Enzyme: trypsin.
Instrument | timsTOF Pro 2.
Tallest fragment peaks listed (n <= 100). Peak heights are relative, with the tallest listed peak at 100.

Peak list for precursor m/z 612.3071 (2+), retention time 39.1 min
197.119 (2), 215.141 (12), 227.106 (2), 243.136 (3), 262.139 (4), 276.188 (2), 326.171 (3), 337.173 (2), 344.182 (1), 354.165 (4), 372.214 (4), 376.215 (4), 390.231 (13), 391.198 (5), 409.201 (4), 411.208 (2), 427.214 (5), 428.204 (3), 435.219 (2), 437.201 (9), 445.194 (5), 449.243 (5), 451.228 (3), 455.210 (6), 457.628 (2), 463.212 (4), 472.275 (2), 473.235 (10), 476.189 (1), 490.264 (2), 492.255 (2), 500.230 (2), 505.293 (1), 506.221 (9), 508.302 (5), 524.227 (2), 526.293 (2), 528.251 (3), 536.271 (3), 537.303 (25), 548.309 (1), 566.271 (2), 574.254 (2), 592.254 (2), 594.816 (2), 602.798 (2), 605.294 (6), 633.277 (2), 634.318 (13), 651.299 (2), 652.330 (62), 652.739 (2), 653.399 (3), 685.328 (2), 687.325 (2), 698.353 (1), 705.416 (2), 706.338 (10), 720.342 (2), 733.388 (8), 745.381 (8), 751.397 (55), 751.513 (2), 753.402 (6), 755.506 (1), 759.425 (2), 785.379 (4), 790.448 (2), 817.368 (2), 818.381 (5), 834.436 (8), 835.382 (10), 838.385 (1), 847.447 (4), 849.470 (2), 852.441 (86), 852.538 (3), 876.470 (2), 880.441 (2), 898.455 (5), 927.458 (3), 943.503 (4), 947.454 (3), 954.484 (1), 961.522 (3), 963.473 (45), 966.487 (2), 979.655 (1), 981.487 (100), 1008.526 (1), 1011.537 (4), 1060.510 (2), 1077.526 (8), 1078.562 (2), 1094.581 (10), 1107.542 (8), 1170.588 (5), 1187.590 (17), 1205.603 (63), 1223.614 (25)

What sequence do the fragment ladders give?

The uncharged mass of the precursor at m/z 612.3071 (2+) is 1222.600 Da.

y ladder from the C-terminus, baseline water + proton = 19.018:
y2 262.139: +243.121 = possibly D + K, or R + S (order not shown)
y3 390.231: +128.092 = K
y4 537.303: +147.072 = F
y5 652.330: +115.027 = D
y6 751.397: +99.067 = V
y7 852.441: +101.044 = T
y8 981.487: +129.046 = E
y9 1094.581: +113.094 = L/I
Gap between the last y ion and the whole peptide (MH+): 129.03 = E

b fragments, read from the N-terminus, starting with one proton (1.007):
b2 243.136: +242.129 = possibly E + L/I, or K + N (order not shown)
b 687.325: +444.189 = a stretch of undetermined residues
b 1077.526: +390.201 = a stretch of undetermined residues
MH+ minus water minus the last b ion: 128.07 = K

From b 1077.526, y 262.139 and the neutral mass: 115.05 = D

The matched peptide reads ELETVDFKDK and has a calculated mass of 1222.608 Da. These steps cannot tell L from I.

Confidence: almost certain
Fragment matches:
  981.49 y8
  852.44 y7
  652.33 y5
  751.40 y6
  963.47 y8-H2O
  537.30 y4
  1223.61 precursor
  634.32 y5-H2O
  390.23 y3
  215.14 a2
  1094.58 y9
  473.24 b8-NH3 2+
  506.22 internal-DFKD
  1077.53 b9
  834.44 y7-H2O
  733.39 y6-H2O
  455.21 b4-H2O
  391.20 internal-DFK
  445.19 internal-ETVD
  354.17 b3-H2O
  262.14 y2
  243.14 b2
  687.33 b6
  490.26 internal-VDFK
  344.18 a3